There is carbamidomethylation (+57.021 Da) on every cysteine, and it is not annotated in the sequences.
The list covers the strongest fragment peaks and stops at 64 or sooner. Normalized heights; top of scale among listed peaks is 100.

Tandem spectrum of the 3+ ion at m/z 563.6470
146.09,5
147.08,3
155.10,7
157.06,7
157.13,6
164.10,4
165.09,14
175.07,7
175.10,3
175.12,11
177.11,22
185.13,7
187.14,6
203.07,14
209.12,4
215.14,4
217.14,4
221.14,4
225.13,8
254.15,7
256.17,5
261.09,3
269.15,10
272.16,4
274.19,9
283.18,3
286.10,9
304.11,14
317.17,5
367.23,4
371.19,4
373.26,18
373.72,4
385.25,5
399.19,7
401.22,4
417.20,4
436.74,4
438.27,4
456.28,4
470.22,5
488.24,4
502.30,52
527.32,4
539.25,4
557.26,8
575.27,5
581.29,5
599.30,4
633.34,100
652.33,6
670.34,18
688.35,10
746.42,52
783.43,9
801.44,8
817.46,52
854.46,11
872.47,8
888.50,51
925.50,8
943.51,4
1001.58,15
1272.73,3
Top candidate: SDTIASLLAALMEVVR 99%
PTMs: none; Molecular formula: C73H129N19O24S; Share of listed intensity explained: 80%; Backbone bonds with an ion: 14 of 15; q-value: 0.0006; Neutral mass: 1687.919 Da; Residues the ladder does not order: S1-D2
Annotated peaks: 175.12 [y1], 274.19 [y2], 373.26 [y3], 502.30 [y4], 633.34 [y5], 317.17 [y5++], 746.42 [y6], 373.72 [y6++], 817.46 [y7], 888.50 [y8], 1001.58 [y9], 1272.73 [y12], 203.07 [b2], 304.11 [b3], 417.20 [b4], 488.24 [b5], 575.27 [b6], 688.35 [b7], 801.44 [b8], 872.47 [b9], 943.51 [b10], 286.10 [b3-H2O], 399.19 [b4-H2O], 470.22 [b5-H2O], 557.26 [b6-H2O], 670.34 [b7-H2O], 783.43 [b8-H2O], 854.46 [b9-H2O], 925.50 [b10-H2O], 175.07 [a2], 157.13 [internal IA-CO], 185.13 [internal IA], 187.14 [internal TI-CO], 215.14 [internal TI], 254.15 [internal IAS-H2O], 256.17 [internal LAA], 261.09 [internal ME], 272.16 [internal IAS], 385.25 [internal IASL]

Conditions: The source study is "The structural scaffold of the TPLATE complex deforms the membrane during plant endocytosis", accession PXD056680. The origin of the sample is Arabidopsis thaliana. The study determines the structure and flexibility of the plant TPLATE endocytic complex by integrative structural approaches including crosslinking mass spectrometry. The digest was prepared with trypsin.